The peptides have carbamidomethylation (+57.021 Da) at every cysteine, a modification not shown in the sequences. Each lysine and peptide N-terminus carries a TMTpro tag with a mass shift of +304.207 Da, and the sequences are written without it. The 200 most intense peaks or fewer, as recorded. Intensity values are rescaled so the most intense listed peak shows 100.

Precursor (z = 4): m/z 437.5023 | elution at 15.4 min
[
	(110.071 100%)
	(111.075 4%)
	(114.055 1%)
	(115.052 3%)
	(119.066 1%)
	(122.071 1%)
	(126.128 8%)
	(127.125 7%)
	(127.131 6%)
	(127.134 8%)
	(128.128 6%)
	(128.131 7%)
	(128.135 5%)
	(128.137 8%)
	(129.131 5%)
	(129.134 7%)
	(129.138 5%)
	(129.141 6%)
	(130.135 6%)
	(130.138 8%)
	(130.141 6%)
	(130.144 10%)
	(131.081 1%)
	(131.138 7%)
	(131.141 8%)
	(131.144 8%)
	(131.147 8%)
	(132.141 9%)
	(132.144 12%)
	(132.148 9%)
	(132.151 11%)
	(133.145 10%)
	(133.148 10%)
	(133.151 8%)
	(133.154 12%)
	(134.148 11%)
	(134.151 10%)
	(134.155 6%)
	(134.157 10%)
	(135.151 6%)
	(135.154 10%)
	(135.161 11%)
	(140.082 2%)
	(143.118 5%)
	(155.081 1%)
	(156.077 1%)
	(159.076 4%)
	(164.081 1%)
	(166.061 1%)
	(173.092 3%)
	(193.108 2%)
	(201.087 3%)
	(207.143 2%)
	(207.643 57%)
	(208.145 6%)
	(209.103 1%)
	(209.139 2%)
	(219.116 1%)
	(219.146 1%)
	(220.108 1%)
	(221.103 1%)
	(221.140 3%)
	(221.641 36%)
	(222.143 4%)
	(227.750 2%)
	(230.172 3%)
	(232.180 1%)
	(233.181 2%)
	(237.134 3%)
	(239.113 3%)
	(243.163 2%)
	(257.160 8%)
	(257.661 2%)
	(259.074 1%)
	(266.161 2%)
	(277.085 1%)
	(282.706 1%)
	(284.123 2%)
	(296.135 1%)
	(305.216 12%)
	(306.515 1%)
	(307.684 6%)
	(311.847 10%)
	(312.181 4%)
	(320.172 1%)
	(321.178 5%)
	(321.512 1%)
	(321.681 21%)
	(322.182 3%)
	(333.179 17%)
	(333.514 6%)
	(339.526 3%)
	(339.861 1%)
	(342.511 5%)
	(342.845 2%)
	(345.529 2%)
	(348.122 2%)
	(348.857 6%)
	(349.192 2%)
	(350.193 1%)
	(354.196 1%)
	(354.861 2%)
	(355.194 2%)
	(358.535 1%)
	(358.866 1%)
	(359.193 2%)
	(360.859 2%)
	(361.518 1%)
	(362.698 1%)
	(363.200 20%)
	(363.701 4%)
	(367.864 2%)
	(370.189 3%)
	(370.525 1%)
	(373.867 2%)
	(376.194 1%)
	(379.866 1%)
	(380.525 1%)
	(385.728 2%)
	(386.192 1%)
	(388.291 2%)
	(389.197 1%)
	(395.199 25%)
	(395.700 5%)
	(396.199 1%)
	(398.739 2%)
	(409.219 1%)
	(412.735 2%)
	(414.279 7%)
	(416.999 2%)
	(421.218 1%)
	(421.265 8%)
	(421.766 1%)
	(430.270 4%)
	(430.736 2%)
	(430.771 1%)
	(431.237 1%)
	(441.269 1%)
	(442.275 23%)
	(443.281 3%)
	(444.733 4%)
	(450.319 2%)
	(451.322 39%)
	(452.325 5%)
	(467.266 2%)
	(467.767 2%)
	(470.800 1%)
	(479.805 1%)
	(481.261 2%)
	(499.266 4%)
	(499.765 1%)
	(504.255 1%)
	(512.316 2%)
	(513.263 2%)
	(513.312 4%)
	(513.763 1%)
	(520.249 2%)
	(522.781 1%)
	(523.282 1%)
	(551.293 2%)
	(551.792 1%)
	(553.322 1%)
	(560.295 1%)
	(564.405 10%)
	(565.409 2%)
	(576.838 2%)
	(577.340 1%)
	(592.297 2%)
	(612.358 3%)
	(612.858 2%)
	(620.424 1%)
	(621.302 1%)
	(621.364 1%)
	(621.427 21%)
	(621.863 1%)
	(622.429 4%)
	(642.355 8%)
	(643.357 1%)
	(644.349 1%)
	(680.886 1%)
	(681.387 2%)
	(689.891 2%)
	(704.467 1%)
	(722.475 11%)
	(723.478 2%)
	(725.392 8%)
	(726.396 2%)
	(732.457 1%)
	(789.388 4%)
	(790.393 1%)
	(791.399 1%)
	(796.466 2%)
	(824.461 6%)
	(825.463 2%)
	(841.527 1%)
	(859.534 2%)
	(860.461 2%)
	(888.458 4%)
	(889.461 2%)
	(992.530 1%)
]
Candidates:
  HAEM[Oxidation]VHTGLK (0.99)
Molecular formula: C64[13C]14H129N17[15N]4O21S
Calculated monoisotopic mass: 1745.9744 Da
Explained intensity: 72%
Backbone bonds with an ion: 9 of 9
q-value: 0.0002
Precursor neutral mass: 1745.980 Da
Residues whose order the peaks leave open: none
Identified fragments: immonium H 110.071, immonium H isotope 111.075, tag reporter 126.128, tag reporter 127.125, tag reporter 127.131, tag reporter 127.134, tag reporter 128.128, tag reporter 128.131, tag reporter 128.135, tag reporter 128.137, tag reporter 129.131, tag reporter 129.134, tag reporter 129.138, tag reporter 129.141, tag reporter 130.135, tag reporter 130.138, tag reporter 130.141, tag reporter 130.144, internal-TG-CO 131.081, tag reporter 131.138, tag reporter 131.141, tag reporter 131.144, tag reporter 131.147, tag reporter 132.141, tag reporter 132.144, tag reporter 132.148, tag reporter 132.151, tag reporter 133.145, tag reporter 133.148, tag reporter 133.151, tag reporter 133.154, tag reporter 134.148, tag reporter 134.151, tag reporter 134.155, tag reporter 134.157, tag reporter 135.151, tag reporter 135.154, tag reporter 135.161, internal-TG 159.076, internal-AE-CO 173.092, internal-AE 201.087, internal-VH-CO 209.139, internal-HT-H2O 221.103, b1++ 221.641, b1++ isotope 222.143, internal-VH 237.134, internal-HT 239.113, b2++ 257.160, b2++ isotope 257.661, internal-EM[Oxidation]-H2O 259.074, internal-EM[Oxidation] 277.085, y2++ 282.706, internal-HTG 296.135, intact tag 305.216, b3++ 321.681, b3++ isotope 322.182, b6+++ 342.511, b6+++ isotope 342.845, internal-AEM[Oxidation] 348.122, b7+++ 376.194, b4-H2O++ 386.192, b4++ 395.199, b4++ isotope 395.700, b4++ 2nd isotope 396.199, internal-HTGL 409.219, a1 414.279, y5-H2O++ 421.265, y5-H2O++ isotope 421.766, y5++ 430.270, y5++ isotope 430.771, b1 442.275, b1 isotope 443.281, b5++ 444.733, y1 451.322, y1 isotope 452.325, y6-H2O++ 470.800, y6++ 479.805, b6-H2O++ 504.255, b6++ 513.263, b2 513.312, b6++ isotope 513.763, y7++ 553.322, y2 564.405, y2 isotope 565.409, b8++ 592.297, y3 621.427, y3 isotope 622.429, b3 642.355, b3 isotope 643.357, y4-H2O 704.467, y4 722.475, y4 isotope 723.478, b4-CH4SO 725.392, b4-CH4SO isotope 726.396, b4 789.388, b4 isotope 790.393, b4 2nd isotope 791.399, b5-CH4SO 824.461, b5-CH4SO isotope 825.463, y5-H2O 841.527, y5 859.534, a5 860.461, b5 888.458, b5 isotope 889.461

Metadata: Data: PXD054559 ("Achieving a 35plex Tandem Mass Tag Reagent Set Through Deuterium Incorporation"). Source species: Homo sapiens. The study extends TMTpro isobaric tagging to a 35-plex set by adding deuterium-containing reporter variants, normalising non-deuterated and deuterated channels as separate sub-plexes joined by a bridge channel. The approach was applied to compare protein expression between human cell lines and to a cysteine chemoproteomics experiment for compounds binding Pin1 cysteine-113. The sample: material: cells. Proteins were subjected to digestion with trypsin. Fragmentation by HCD.